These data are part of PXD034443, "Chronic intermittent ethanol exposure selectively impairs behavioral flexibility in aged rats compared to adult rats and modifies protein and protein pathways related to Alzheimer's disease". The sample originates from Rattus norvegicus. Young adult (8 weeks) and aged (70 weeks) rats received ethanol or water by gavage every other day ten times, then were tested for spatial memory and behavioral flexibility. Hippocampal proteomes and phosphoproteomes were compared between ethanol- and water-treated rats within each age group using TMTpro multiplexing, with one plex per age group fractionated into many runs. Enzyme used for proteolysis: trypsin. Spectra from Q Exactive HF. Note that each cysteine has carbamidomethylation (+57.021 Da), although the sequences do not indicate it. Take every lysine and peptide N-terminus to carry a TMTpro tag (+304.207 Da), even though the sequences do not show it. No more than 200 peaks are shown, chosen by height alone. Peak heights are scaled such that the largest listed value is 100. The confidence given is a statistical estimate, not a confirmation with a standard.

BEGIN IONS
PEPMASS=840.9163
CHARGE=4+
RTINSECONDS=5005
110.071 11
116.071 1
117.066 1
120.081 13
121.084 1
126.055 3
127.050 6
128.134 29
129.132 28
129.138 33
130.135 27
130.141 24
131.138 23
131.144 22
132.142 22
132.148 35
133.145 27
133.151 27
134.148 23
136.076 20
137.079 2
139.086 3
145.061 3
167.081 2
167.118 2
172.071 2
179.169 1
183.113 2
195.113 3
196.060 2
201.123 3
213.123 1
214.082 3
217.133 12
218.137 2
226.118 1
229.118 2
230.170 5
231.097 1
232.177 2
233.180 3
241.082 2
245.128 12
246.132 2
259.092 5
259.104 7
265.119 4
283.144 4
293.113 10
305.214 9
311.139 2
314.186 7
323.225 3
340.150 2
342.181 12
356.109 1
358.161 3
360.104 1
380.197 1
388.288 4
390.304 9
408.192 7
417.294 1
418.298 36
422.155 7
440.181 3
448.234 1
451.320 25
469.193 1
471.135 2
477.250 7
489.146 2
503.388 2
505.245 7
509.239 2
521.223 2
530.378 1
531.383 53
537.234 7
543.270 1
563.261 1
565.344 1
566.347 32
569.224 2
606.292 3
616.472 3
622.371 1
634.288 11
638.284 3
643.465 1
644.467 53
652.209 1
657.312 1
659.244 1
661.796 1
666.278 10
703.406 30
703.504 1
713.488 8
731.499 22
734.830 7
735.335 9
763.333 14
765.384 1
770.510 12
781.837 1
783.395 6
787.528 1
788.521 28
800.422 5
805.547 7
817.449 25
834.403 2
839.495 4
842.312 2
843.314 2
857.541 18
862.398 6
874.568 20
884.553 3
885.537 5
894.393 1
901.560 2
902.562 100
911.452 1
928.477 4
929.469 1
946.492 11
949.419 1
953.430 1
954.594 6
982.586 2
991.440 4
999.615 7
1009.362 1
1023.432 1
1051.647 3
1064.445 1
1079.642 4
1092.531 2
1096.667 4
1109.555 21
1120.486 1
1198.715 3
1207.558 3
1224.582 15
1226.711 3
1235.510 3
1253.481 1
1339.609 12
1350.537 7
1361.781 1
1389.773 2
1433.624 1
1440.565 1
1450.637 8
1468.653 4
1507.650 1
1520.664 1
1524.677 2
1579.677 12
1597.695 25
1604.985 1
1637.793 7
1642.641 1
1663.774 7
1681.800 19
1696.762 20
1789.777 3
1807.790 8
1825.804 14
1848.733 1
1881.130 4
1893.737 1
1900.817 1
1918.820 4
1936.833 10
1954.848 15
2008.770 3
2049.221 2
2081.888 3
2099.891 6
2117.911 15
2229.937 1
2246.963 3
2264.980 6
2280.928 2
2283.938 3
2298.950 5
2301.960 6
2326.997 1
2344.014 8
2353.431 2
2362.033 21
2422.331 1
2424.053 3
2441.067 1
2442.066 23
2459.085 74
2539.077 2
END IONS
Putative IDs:
#1 ILLSGNPPFYEEVEEDDYENHDK (confidence 0.99)
Elemental formula: C138[13C]14H224N30[15N]4O51
Calculated mass: 3359.6331 Da
Intensity explained: 85%
Protein match: CaM kinase-like vesicle-associated protein (Camkv, Q63092)
Residues: 212-234
Species: Rattus norvegicus
Explained peaks:
451.320	y1
566.347	y2
703.406	y3
817.449	y4
946.492	y5
1109.555	y6
1224.582	y7
1339.609	y8
1468.653	y9
734.830	y9++
1597.695	y10
1696.762	y11
1825.804	y12
1954.848	y13
2117.911	y14
2264.980	y15
2362.033	y16
2459.085	y17
418.298	b1
531.383	b2
644.467	b3
731.499	b4
788.521	b5
902.562	b6
999.615	b7
1096.667	b8
800.422	y4-NH3
928.477	y5-H2O
1092.531	y6-NH3
1207.558	y7-NH3
661.796	y8-NH3++
1450.637	y9-H2O
1579.677	y10-H2O
1807.790	y12-H2O
1936.833	y13-H2O
2099.891	y14-H2O
2246.963	y15-H2O
2344.014	y16-H2O
2441.067	y17-H2O
2442.066	y17-NH3
713.488	b4-H2O
770.510	b5-H2O
884.553	b6-H2O
885.537	b6-NH3
982.586	b7-NH3
1079.642	b8-NH3
1226.711	b9-NH3
1389.773	b10-NH3
390.304	a1
503.388	a2
616.472	a3
703.504	a4
874.568	a6
117.066	int SG-CO
127.050	int SG-H2O
145.061	int SG
167.118	int PP-CO
172.071	int GN
183.113	int LS-H2O
195.113	int PP
201.123	int LS
217.133	int PF-CO
229.118	int EV
231.097	int EE-CO
241.082	int EE-H2O
245.128	int PF
259.092	int EE
259.104	int SGN
265.119	int YE-CO
283.144	int FY-CO
293.113	int YE
311.139	int FY
340.150	int EEV-H2O
342.181	int PPF
358.161	int EEV
360.104	int EDD
408.192	int PFY
422.155	int YEE
440.181	int FYE
489.146	int EEDD
505.245	int PPFY
521.223	int YEEV
537.234	int PFYE
569.224	int FYEE
634.288	int PPFYE
666.278	int PFYEE
763.333	int PPFYEE
110.071	imm(H)
120.081	imm(F)
136.076	imm(Y)
305.214	cleaved tag
128.134	tag reporter
129.132	tag reporter
129.138	tag reporter
130.135	tag reporter
130.141	tag reporter
131.138	tag reporter
131.144	tag reporter
132.142	tag reporter
132.148	tag reporter
133.145	tag reporter
133.151	tag reporter
134.148	tag reporter
121.084	imm(F) M+1
137.079	imm(Y) M+1
218.137	int PF-CO M+1
246.132	int PF M+1
735.335	y9++ M+1